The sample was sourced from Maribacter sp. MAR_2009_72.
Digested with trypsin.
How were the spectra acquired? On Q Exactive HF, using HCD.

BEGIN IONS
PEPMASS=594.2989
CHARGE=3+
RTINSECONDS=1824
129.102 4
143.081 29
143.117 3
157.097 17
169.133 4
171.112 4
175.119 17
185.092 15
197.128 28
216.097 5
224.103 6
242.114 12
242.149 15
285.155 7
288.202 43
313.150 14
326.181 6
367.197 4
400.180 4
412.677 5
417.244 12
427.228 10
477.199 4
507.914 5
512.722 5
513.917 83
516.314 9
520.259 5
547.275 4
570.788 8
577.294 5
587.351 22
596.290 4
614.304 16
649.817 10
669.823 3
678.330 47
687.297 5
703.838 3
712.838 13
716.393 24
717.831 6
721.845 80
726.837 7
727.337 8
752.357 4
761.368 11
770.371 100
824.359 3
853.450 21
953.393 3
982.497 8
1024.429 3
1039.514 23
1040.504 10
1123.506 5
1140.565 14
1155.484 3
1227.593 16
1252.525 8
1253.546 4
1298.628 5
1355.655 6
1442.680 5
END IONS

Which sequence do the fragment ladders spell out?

With a charge of 3+, the precursor at m/z 594.2989 amounts to 1779.875 Da as a neutral molecule.

The y ions, taken from the C-terminus, build up from water plus a proton (19.018):
y1 175.119: +156.101 = R
y2 288.202: +113.083 = L/I
y3 417.244: +129.042 = E
y4 516.314: +99.070 = V
y5 587.351: +71.037 = A
y6 716.393: +129.042 = E
y7 853.450: +137.057 = H
y8 982.497: +129.047 = E
y9 1039.514: +57.017 = G
y10 1140.565: +101.051 = T
y11 1227.593: +87.028 = S
y12 1298.628: +71.035 = A
y13 1355.655: +57.027 = G
y14 1442.680: +87.025 = S
Interval from the last y ion to the full peptide (MH+): 338.20 = an unresolved gap

Start at 1.007 (a proton) and follow the b series from the N-terminus:
b2 143.081: +142.074 = tentatively A + A
b3 242.149: +99.068 = V

b 242.149 plus y 1442.680 differs from the neutral mass plus two protons by 97.06 = P

What the steps support is {142.074}VPSGASTGEHEAVELR; they leave the rest open. Each L may be isoleucine.

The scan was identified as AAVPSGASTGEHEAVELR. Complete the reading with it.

142.074: AA, 142.074 by calculation
Its calculated mass is 1779.875 Da, and the precursor gives 1779.875.

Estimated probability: 0.99
Peak assignments:
| m/z | ion |
|---|---|
| 143.081 | b2 |
| 143.117 | internal-AV-28 |
| 157.097 | internal-PS-28 |
| 169.133 | internal-VP-28 |
| 171.112 | internal-AV |
| 175.119 | y1 |
| 185.092 | internal-PS |
| 197.128 | internal-VP |
| 216.097 | internal-SGA |
| 224.103 | internal-PSG-18 |
| 242.114 | internal-PSG |
| 242.149 | b3 |
| 288.202 | y2 |
| 313.150 | internal-PSGA |
| 400.180 | internal-PSGAS |
| 417.244 | y3 |
| 427.228 | y7^2 |
| 513.917 | y15^3 |
| 516.314 | y4 |
| 520.259 | y9^2 |
| 570.788 | y10^2 |
| 587.351 | y5 |
| 614.304 | y11^2 |
| 649.817 | y12^2 |
| 678.330 | y13^2 |
| 712.838 | y14-18^2 |
| 716.393 | y6 |
| 721.845 | y14^2 |
| 761.368 | y15-18^2 |
| 770.371 | y15^2 |
| 853.450 | y7 |
| 982.497 | y8 |
| 1039.514 | y9 |
| 1140.565 | y10 |
| 1227.593 | y11 |
| 1298.628 | y12 |
| 1355.655 | y13 |
| 1442.680 | y14 |